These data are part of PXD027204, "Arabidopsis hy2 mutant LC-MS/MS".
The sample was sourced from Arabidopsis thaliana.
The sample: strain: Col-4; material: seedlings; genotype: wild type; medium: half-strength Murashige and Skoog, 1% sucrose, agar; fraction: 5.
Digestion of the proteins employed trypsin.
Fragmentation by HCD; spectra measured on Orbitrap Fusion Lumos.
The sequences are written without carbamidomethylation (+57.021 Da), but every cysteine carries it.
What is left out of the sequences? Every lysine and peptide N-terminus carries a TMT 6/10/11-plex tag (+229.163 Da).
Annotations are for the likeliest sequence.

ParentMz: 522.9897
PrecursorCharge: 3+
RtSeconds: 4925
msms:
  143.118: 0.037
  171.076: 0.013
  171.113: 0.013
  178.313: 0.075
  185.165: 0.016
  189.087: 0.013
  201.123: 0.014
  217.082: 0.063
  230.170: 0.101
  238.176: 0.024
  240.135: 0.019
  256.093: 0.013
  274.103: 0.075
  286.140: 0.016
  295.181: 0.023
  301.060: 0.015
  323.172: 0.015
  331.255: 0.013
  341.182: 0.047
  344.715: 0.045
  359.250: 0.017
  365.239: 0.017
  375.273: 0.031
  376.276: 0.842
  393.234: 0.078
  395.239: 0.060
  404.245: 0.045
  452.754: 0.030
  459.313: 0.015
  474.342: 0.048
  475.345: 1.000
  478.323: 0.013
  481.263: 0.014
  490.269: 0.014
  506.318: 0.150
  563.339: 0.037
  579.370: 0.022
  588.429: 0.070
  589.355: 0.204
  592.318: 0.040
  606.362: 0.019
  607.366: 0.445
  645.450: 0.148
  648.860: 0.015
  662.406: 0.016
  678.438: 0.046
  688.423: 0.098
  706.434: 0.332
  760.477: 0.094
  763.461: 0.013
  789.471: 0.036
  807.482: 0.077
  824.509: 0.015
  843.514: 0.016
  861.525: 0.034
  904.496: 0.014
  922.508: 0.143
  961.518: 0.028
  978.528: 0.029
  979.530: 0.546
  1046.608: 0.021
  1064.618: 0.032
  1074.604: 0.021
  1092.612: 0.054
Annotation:
mz,ion
376.276,y1 +K
475.345,y2 +V
238.176,y2 2+
588.429,y3 +L
645.450,y4 +G
760.477,y5 +D
861.525,y6 +T
393.234,b1 +Y
506.318,b2 +L
607.366,b3 +T
706.434,b4 +V
807.482,b5 +T
922.508,b6 +D
979.530,b7 +G
1092.612,b8 +L
359.250,y1-NH3
843.514,y6-H2O
589.355,b3-H2O
688.423,b4-H2O
789.471,b5-H2O
904.496,b6-H2O
961.518,b7-H2O
1074.604,b8-H2O
365.239,a1
478.323,a2
579.370,a3
678.438,a4
1064.618,a8
143.118,int(GL-CO)
171.113,int(GL)
189.087,int(TD-CO)
201.123,int(TV)
217.082,int(TD)
256.093,int(TDG-H2O)
274.103,int(TDG)
286.140,int(DGL)
230.170,whole tag
Assignment: YLTVTDGLVK
Reliability: 99%
Mass error: +2.4 ppm
Explained intensity: 87%
Cleavages seen: 9 of 9
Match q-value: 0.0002
Observed mass: 1565.947 Da
Order not shown by the fragments: none